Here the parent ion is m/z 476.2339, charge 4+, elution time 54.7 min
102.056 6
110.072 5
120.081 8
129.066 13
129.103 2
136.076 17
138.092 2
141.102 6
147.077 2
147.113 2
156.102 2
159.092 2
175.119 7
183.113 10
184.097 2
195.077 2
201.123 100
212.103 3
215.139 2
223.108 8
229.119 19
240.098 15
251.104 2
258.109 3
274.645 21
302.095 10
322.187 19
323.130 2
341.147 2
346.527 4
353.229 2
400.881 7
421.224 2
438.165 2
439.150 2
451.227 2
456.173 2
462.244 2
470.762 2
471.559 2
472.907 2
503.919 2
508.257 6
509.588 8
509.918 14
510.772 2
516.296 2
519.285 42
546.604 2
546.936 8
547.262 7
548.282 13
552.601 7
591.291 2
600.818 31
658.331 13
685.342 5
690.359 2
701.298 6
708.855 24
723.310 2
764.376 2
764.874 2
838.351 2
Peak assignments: 102.056 is immonium E | 110.072 is immonium H | 120.081 is immonium F | 136.076 is immonium Y | 175.119 is y1 | 201.123 is a2 | 229.119 is b2 | 240.098 is int EQ-H2O | 258.109 is int EQ | 274.645 is y4^2 | 322.187 is y2 | 346.527 is y8^3 | 353.229 is int PVR | 400.881 is y9^3 | 421.224 is y6^2 | 451.227 is y3 | 462.244 is y7-NH3^2 | 470.762 is y7^2 | 472.907 is y11^3 | 510.772 is y8-NH3^2 | 516.296 is int YPVR | 519.285 is y8^2 | 548.282 is y4 | 600.818 is y9^2 | 658.331 is y10^2 | 685.342 is y5 | 708.855 is y11^2 | 764.376 is y12-NH3^2 | 764.874 is y12-NH3^2+i
Proposed sequence: DLEQTDYPVRHPEFR
Confidence: firm
PTMs: none | Molecular formula: C84H124N24O27 | Monoisotopic mass: 1900.9068 Da | Precursor neutral mass: 1900.906 Da

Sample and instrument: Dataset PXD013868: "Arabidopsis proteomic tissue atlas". The biological material was derived from Arabidopsis thaliana. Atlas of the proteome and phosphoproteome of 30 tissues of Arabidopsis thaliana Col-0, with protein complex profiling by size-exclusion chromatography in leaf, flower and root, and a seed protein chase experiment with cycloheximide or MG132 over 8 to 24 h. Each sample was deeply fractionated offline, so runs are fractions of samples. The sample: strain: Columbia-0; genotype: wild type. Enzyme used for proteolysis: trypsin. Mass spectrometer: Q Exactive HF. Fragmentation method: HCD.